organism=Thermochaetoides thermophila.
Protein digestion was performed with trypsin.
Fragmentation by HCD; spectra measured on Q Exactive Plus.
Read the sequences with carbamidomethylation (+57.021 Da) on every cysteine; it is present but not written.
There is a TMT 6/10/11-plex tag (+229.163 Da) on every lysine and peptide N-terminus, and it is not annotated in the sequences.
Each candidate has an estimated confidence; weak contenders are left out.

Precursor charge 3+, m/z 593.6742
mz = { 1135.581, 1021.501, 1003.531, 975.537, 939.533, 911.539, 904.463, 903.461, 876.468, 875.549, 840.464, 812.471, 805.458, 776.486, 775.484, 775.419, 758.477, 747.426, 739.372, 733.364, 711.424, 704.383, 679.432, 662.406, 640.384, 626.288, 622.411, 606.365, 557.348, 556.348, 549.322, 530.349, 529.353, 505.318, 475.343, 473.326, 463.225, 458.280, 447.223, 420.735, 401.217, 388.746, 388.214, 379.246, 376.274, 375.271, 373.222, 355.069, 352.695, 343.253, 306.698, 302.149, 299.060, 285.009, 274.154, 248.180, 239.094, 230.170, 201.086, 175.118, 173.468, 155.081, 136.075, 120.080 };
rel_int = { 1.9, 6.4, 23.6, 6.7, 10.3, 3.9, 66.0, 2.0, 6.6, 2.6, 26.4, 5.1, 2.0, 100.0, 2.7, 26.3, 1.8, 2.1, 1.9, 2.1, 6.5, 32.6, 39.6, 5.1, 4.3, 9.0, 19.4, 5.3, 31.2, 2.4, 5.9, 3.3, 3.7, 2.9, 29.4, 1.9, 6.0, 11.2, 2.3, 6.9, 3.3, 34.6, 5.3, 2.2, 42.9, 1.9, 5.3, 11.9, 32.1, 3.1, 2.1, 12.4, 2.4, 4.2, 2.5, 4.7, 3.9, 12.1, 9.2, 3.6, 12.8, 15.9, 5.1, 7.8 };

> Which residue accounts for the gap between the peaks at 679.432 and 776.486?
That is a gap of 97.054, so it matches proline (P) (residue mass 97.053).

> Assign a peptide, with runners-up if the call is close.
1. IDVM[+15.9949]AEVPGFVK (secure, 99%)

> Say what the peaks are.
120.080 -> immonium F, 155.081 -> internal PG, 201.086 -> internal AE, 230.170 -> cleaved tag, 302.149 -> internal PGF, 343.253 -> b1, 376.274 -> y1, 388.746 -> y5 2+, 401.217 -> internal VPGF, 458.280 -> b2, 475.343 -> y2, 529.353 -> a3, 557.348 -> b3, 622.411 -> y3, 640.384 -> b4-CH4SO, 662.406 -> y4-NH3, 679.432 -> y4, 704.383 -> b4, 711.424 -> b5-CH4SO, 747.426 -> a5, 775.419 -> b5, 776.486 -> y5, 840.464 -> b6-CH4SO, 875.549 -> y6, 876.468 -> a6, 904.463 -> b6, 939.533 -> b7-CH4SO, 975.537 -> a7, 1003.531 -> b7

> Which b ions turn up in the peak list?
b1, b2, b3, b4, b5, b6 and b7.

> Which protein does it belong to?
Survival factor 1 (CTHT_0031420, G0S4L4, Chaetomium thermophilum), residues 321 to 332.

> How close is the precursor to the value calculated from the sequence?
Computed m/z 593.6757, giving -2.6 ppm error.